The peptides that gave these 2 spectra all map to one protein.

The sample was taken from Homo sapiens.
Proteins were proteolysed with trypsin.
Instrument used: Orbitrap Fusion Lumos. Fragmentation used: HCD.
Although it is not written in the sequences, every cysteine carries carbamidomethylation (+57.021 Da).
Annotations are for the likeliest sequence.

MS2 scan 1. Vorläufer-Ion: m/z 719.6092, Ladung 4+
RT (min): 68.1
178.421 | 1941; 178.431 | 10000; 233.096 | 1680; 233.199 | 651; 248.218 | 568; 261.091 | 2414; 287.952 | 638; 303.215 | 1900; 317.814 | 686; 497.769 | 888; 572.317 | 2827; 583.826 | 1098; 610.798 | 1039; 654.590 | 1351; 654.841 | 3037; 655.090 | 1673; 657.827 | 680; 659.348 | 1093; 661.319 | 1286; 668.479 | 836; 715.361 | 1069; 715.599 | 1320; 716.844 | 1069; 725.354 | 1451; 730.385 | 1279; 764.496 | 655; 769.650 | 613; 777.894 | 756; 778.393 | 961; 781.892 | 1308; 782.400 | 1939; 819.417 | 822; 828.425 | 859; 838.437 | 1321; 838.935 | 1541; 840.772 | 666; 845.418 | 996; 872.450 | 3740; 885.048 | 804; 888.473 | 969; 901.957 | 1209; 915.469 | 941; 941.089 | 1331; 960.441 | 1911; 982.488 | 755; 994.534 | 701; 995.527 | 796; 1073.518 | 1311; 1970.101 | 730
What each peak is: 233.096 = a2 | 261.091 = b2 | 303.215 = y2 | 572.317 = y5 | 610.798 = y11²⁺ | 654.590 = y23⁴⁺ | 654.841 = y23⁴⁺+i | 655.090 = y23⁴⁺+2i | 659.348 = y6 | 661.319 = y12²⁺ | 715.361 = prec-NH3⁴⁺ | 716.844 = y13-NH3²⁺ | 725.354 = y13²⁺ | 730.385 = y7 | 777.894 = b13²⁺ | 778.393 = b13²⁺+i | 781.892 = y14²⁺ | 782.400 = y14²⁺+i | 819.417 = b14-H2O²⁺ | 828.425 = b14²⁺ | 838.437 = y15²⁺ | 838.935 = y15²⁺+i | 845.418 = y8 | 872.450 = y23³⁺ | 901.957 = b15²⁺ | 915.469 = y24³⁺ | 960.441 = y9 | 1073.518 = y10
Potential peptides: {"MEPKDKDQEVLLQTFLDDASPGDKR": "99%"}

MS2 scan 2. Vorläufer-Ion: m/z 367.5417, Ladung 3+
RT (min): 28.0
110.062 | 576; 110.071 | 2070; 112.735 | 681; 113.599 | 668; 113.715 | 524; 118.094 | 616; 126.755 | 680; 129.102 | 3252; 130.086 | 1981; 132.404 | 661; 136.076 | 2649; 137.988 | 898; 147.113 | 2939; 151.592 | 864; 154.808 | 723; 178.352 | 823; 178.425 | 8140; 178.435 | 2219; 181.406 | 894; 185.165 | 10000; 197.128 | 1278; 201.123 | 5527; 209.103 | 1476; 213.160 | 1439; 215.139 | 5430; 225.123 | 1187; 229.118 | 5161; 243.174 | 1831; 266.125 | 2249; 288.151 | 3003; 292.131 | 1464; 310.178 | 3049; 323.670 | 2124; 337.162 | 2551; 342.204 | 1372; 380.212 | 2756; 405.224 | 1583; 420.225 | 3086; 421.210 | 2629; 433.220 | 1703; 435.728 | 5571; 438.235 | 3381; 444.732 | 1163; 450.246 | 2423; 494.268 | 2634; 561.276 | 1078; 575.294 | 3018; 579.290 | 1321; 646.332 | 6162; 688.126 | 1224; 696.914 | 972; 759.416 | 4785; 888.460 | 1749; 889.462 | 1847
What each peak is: 110.071 = imm(H) | 129.102 = y1-H2O | 130.086 = y1-NH3 | 136.076 = imm(Y) | 147.113 = y1 | 185.165 = a2 | 201.123 = internal-VE-CO | 209.103 = internal-AH | 213.160 = b2 | 229.118 = internal-VE | 266.125 = internal-HQ | 288.151 = y4²⁺ | 292.131 = internal-QY | 310.178 = y2 | 323.670 = y5²⁺ | 337.162 = internal-AHQ | 342.204 = b3 | 380.212 = y6²⁺ | 420.225 = y3-H2O | 421.210 = y3-NH3 | 435.728 = y7-H2O²⁺ | 438.235 = y3 | 444.732 = y7²⁺ | 450.246 = internal-LAHQ | 494.268 = y8²⁺ | 575.294 = y4 | 646.332 = y5 | 759.416 = y6 | 888.460 = y7 | 889.462 = y7+i
Potential peptides: {"LVELAHQYK": "99%"}

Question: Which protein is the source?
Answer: Apolipoprotein B-100 (APOB, P04114).